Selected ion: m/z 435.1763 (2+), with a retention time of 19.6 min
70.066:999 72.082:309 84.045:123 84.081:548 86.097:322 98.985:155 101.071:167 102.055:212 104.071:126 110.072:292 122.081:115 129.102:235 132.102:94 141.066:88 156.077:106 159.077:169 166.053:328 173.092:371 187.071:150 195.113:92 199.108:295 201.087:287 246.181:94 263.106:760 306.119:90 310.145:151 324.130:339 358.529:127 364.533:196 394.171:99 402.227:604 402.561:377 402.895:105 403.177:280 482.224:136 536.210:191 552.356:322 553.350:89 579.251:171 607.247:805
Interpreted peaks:
70.066: P immonium
607.247: b6
263.106: y2
324.130: b3
166.053: y1
199.108: y2-CH4SO
110.072: H immonium
403.177: p-CH4SO++
102.055: y1-CH4SO
536.210: b5
579.251: a6
159.077: a2
187.071: b2
482.224: y5-CH4SO
306.119: b3-H2O
Best candidate: ADHPDAPM[Oxidation]
Match probability: 0.99
Molecular formula: C35H52N10O14S | Calculated mass: 868.3385 Da | Precursor error: -0.5 ppm | Intensity explained: 50% | Bond coverage: 5 of 7 | Precursor neutral mass: 868.338 Da

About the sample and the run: Organism of origin: Homo sapiens. HLA class I peptides immunopurified from 1x10^9 cells with W6/32 antibody, eluted with 1% TFA, 5 kDa filtered; Reprosil C18-Aqua capillary column, 180 min 7-40% acetonitrile gradient, Q Exactive Plus data-dependent MS/MS. Experimental condition: strain: HMy2.C1R transfected with HLA-B*40:02; material: B lymphoblastoid cells; extract: HLA class I-bound peptides (W6/32 immunoaffinity, acid elution). No enzymatic digestion preceded the measurement of these peptides. Fragment ions were generated by HCD.